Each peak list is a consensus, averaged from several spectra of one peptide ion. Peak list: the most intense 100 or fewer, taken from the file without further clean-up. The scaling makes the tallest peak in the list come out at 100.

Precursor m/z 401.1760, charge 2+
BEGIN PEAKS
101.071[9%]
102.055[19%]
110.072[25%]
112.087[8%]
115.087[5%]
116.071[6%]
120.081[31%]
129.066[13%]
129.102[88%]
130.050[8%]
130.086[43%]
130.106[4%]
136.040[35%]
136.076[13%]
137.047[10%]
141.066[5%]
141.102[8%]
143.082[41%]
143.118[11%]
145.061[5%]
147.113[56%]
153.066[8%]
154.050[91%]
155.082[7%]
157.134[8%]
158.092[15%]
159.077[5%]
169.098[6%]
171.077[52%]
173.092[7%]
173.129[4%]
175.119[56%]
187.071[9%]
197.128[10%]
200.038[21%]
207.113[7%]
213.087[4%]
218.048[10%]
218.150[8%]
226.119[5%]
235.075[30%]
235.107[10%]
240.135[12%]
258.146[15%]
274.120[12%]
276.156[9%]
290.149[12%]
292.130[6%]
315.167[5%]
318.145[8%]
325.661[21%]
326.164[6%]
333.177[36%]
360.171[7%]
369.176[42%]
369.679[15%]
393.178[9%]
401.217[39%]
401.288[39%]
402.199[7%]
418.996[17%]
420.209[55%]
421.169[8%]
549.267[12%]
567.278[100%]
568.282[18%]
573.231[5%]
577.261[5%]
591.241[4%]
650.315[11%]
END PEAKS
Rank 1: SM(+15.99)FSGEK
Confidence: secure
Monoisotopic mass: 800.3375 Da | Intensity explained: 51% | Taxon: Escherichia coli
Marked peaks: imm(E) (102.055) | imm(F) (120.081) | y_1-H2O (129.102) | y_1-NH3 (130.086) | y_1-H2O M+1 (130.106) | y_1 (147.113) | b_2-CH4SO (171.077) | b_2 (235.075) | y_2-H2O (258.146) | FSG-H2O internal (274.120) | y_2 (276.156) | FSG internal (292.130) | y_3-H2O (315.167) | b_3-CH4SO (318.145) | y_3 (333.177) | parent-CH4SO^2+ (369.176) | parent-CH4SO^2+ M+1 (369.679) | y_4-H2O (402.199) | y_4 (420.209) | FSGE internal (421.169) | y_5-H2O (549.267) | y_5 (567.278) | y_5 M+1 (568.282) | b_6-CH4SO (591.241) | y_6-CH4SO (650.315)

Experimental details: The sample was sourced from Escherichia coli. Dissociation method: HCD.